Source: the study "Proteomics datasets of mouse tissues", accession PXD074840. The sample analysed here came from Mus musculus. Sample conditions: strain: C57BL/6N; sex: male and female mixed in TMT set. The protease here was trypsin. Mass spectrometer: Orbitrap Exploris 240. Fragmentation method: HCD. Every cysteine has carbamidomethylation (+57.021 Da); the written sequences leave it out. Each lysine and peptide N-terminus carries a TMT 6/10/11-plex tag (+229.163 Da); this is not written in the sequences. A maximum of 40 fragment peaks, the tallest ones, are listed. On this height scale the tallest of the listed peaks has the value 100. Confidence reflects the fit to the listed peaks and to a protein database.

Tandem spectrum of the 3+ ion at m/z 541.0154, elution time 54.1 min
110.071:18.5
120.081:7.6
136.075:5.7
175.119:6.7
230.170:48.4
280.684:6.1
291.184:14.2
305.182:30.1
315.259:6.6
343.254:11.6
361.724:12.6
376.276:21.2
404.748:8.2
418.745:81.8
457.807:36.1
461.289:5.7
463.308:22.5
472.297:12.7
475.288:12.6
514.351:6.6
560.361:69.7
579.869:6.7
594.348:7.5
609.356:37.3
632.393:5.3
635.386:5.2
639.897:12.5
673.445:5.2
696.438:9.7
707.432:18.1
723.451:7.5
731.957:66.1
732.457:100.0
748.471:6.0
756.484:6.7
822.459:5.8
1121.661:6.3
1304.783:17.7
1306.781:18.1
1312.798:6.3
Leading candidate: IVKDLMSK
Assignment confidence: firm
Other possibilities: n/a
Mods: only the fixed ones
Elemental formula: C65[13C]12H136N13[15N]3O18S
Calculated mass: 1620.0253 Da
Precursor mass error: -0.6 ppm
Intensity explained: 26%
Residues the ladder does not order: V2-K3
What each peak is:
110.071:18.5 [?]
120.081:7.6 [?]
136.075:5.7 [?]
175.119:6.7 [?]
230.170:48.4 [cleaved tag]
280.684:6.1 [?]
291.184:14.2 [?]
305.182:30.1 [?]
315.259:6.6 [a1]
343.254:11.6 [b1]
361.724:12.6 [?]
376.276:21.2 [y1]
404.748:8.2 [?]
418.745:81.8 [?]
457.807:36.1 [b4(2+)]
461.289:5.7 [?]
463.308:22.5 [y2]
472.297:12.7 [?]
475.288:12.6 [?]
514.351:6.6 [b5(2+)]
560.361:69.7 [?]
579.869:6.7 [b6(2+)]
594.348:7.5 [y3]
609.356:37.3 [?]
632.393:5.3 [?]
635.386:5.2 [?]
639.897:12.5 [y7(2+)]
673.445:5.2 [?]
696.438:9.7 [?]
707.432:18.1 [y4]
723.451:7.5 [?]
731.957:66.1 [?]
732.457:100.0 [?]
748.471:6.0 [?]
756.484:6.7 [?]
822.459:5.8 [y5]
1121.661:6.3 [?]
1304.783:17.7 [?]
1306.781:18.1 [?]
1312.798:6.3 [?]